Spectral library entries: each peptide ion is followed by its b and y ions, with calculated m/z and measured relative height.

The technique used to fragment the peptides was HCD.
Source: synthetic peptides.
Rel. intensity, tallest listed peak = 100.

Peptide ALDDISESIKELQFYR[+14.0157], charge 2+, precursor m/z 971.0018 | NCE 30
185.128 13% b_2+ | 189.135 16% y_1+ | 415.182 100% b_4+ | 499.266 15% y_3+ | 528.266 14% b_5+ | 627.325 19% y_4+ | 707.372 19% y_11++ | 740.409 41% y_5+ |
763.914 48% y_12++ | 821.428 42% y_13++ | 869.452 69% y_6+ | 878.941 46% y_14++ | 997.547 90% y_7+ | 1110.631 23% y_8+ | 1197.663 67% y_9+ | 1326.705 48% y_10+ |
1413.737 87% y_11+

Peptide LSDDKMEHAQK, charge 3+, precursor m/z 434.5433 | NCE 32
147.113 77% y_1+ | 275.171 25% y_2+ | 346.208 42% y_3+ | 436.226 45% y_7++ | 478.711 16% b_8++ | 483.267 41% y_4+ | 493.740 75% y_8++ | 551.253 31% y_9++ |
594.769 100% y_10++ | 612.310 31% y_5+ | 743.350 62% y_6+ | 986.472 18% y_8+

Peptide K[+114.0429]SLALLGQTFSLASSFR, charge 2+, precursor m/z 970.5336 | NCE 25
175.119 4% y_1+ | 330.177 4% b_2+ | 409.219 4% y_3+ | 443.261 19% b_3+ | 496.251 12% y_4+ | 514.298 21% b_4+ | 567.289 11% y_5+ | 627.382 40% b_5+ |
680.373 6% y_6+ | 740.466 52% b_6+ | 767.405 14% y_7+ | 797.488 8% b_7+ | 914.473 13% y_8+ | 925.547 12% b_8+ | 1015.521 24% y_9+ | 1026.594 10% b_9+ |
1143.579 11% y_10+ | 1200.601 100% y_11+ | 1313.685 59% y_12+ | 1426.769 36% y_13+ | 1444.816 4% b_13+ | 1497.806 19% y_14+ | 1531.848 5% b_14+ | 1610.890 8% y_15+

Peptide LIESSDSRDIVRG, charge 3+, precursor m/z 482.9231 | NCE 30
227.175 7% b_2+ | 401.730 19% y_7++ | 444.293 3% y_4+ | 502.760 2% y_9++ | 546.276 19% y_10++ | 610.797 100% y_11++ | 667.339 20% y_12++

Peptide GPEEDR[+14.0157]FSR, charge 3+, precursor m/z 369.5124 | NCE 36
155.081 21% b_2+ | 175.119 41% y_1+ | 262.151 27% y_2+ | 284.124 1% b_3+ | 290.172 64% y_4++ | 347.685 51% y_5++ | 409.219 48% y_3+ | 412.206 39% y_6++ |
476.728 100% y_7++ | 525.254 4% y_8++

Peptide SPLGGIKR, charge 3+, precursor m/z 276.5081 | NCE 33
175.119 52% y_1+ | 185.092 2% b_2+ | 208.653 3% y_3++ | 237.163 10% y_4++ | 265.674 24% y_5++ | 303.214 28% y_2+ | 322.216 10% y_6++ | 416.298 6% y_3+ |
473.319 17% y_4+ | 530.341 100% y_5+ | 643.425 29% y_6+

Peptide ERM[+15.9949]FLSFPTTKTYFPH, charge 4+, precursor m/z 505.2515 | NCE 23
156.077 14% y_1+ | 253.130 8% y_2+ | 290.631 4% b_4++ | 347.173 9% b_5++ | 364.522 27% y_9+++ | 390.689 5% b_6++ | 400.198 2% y_3+ | 413.545 5% y_10+++ |
433.186 27% b_3+ | 464.223 3% b_7++ | 497.753 5% y_8++ | 546.280 100% y_9++ | 563.261 3% y_4+ | 580.255 20% b_4+ | 619.814 14% y_10++ | 663.330 52% y_11++ |
693.339 5% b_5+ | 719.872 4% y_12++ | 780.371 9% b_6+ | 927.439 4% b_7+ | 1091.552 1% y_9+

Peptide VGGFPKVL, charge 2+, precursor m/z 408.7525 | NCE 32
132.102 10% y_1+ | 157.097 43% b_2+ | 214.119 22% b_3+ | 231.170 8% y_2+ | 359.265 12% y_3+ | 456.318 100% y_4+ | 586.335 62% b_6+ | 603.386 7% y_5+ |
660.408 9% y_6+ | 685.403 5% b_7+ | 717.429 59% y_7+